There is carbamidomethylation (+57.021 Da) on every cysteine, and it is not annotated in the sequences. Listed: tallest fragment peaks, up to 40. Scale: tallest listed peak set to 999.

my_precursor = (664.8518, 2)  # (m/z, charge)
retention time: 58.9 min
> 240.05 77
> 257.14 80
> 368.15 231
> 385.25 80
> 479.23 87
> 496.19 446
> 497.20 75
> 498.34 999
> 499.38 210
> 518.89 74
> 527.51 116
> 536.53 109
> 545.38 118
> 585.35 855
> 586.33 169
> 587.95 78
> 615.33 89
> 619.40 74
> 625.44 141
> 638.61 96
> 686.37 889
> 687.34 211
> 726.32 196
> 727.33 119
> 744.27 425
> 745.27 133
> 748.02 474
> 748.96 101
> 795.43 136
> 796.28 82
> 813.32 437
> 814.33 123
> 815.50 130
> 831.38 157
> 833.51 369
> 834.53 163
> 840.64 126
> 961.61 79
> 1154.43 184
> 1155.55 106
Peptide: (pyro)-QQQQFTSPLLR [firm]
Modified residues: cyclisation to pyroglutamate on the N-terminus
Formula: C59H93N17O18
Precursor mass error: +0.4 ppm
Share of listed intensity explained: 78%
Protein: Protein kinase (TCDM_03927, V5B2C1)
Taxon: Trypanosoma cruzi
Order not fixed by the main ion series: Q1-Q2, P8-L10
Labelled peaks:
ion	m/z
y4	498.34
y5	585.35
y6	686.37
y7	833.51
y8	961.61
y9^2+	545.38
b2	240.05
b3	368.15
b4	496.19
b6	744.27
b7	831.38
b10	1154.43
y7-H2O	815.50
y9-H2O^2+	536.53
b4-NH3	479.23
b6-H2O	726.32
b7-H2O	813.32
b4 iso1	497.20
y4 iso1	499.38
y5 iso1	586.33
y6 iso1	687.34
b6 iso1	745.27
y7 iso1	834.53
b10 iso1	1155.55

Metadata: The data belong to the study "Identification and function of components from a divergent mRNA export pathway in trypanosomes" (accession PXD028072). Sampled organism(s): Trypanosoma cruzi Dm28c. Conditions of this sample: strain: Dm28c; treatment: pull-down bait TcSub2. The protease here was trypsin. The instrument was LTQ Orbitrap XL ETD. Fragment tolerance: 0.5 m/z.